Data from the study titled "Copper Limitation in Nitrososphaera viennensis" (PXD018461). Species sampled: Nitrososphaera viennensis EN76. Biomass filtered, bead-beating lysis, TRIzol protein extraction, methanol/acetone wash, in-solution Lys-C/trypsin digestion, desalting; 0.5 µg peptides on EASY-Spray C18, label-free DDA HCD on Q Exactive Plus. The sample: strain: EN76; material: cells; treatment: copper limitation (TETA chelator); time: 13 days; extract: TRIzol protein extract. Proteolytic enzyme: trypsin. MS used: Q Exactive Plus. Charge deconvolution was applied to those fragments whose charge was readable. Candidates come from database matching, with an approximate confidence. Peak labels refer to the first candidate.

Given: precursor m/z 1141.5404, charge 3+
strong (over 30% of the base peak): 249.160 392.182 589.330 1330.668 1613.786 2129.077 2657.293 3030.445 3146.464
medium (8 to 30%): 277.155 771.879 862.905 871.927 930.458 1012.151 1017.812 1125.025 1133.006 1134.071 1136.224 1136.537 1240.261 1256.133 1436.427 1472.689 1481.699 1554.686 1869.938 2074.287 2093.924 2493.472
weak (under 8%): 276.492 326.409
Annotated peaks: 589.330 [y5]; 1330.668 [y11]; 771.879 [y13 2+]; 1613.786 [y14]; 1869.938 [y16]; 1134.071 [y19 2+]; 2657.293 [y22]; 3146.464 [y27]; 277.155 [b2]; 392.182 [b3]; 862.905 [y15-NH3 2+]; 249.160 [a2]
First choice: YLDAGDMFENHFLKQAPDENRNLDETLAR - fairly confident
Modifications: none
Protein: A-type ATP synthase subunit B (atpB, A0A060HSU8)
Location: 406-434
Neutral mass: 3421.599 Da
Order not fixed by the main ion series: Y1-L2, A4-M7, F8-N10, H11-L13, K14-Q15, P17-D18, E19-D24, E25-R29